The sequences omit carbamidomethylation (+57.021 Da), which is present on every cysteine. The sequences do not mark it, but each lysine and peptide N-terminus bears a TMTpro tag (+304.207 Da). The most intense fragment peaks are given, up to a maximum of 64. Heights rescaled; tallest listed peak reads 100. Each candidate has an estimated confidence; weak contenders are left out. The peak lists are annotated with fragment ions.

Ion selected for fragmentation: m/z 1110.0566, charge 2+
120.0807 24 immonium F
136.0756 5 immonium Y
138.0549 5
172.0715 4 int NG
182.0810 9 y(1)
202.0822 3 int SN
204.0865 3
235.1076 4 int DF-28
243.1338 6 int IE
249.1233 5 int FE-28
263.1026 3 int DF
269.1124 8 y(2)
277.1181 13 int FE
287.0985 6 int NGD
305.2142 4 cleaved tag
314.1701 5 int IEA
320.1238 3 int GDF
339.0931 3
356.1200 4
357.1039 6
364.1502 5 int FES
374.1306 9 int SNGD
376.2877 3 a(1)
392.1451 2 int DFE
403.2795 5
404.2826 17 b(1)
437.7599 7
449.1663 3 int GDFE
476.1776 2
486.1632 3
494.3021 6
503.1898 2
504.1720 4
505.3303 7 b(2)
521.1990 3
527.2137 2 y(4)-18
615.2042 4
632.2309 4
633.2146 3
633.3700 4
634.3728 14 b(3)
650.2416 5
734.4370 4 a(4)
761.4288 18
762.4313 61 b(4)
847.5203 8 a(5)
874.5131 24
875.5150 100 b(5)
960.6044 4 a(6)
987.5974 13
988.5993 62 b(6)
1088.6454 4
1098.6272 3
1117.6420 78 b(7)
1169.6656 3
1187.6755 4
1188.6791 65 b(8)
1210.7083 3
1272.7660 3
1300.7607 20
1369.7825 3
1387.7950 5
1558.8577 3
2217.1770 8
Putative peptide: VTEQLIEAISNGDFESY, probability 99%
PTMs: only the fixed ones; Formula: C92[13C]7H152N20[15N]2O35; Intensity explained: 74%; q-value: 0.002; Protein: Calcium/calmodulin-dependent protein kinase type II subunit alpha (Camk2a, P11275); Measured neutral mass: 2218.099 Da; Stretches of unproven order: I9-E15

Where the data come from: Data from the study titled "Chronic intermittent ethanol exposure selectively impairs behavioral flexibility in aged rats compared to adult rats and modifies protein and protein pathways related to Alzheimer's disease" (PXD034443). In terms of species, the sample is from Rattus norvegicus. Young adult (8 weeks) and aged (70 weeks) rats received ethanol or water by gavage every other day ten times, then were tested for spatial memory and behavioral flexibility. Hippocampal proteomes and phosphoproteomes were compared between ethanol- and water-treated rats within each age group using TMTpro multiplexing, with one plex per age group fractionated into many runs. Recorded for this sample: material: hippocampus; time: aged (70 weeks old at start); tmt mix: ethanol gavage and water gavage rats; fraction: 21. Digestion enzyme: trypsin. Data were collected on Q Exactive HF.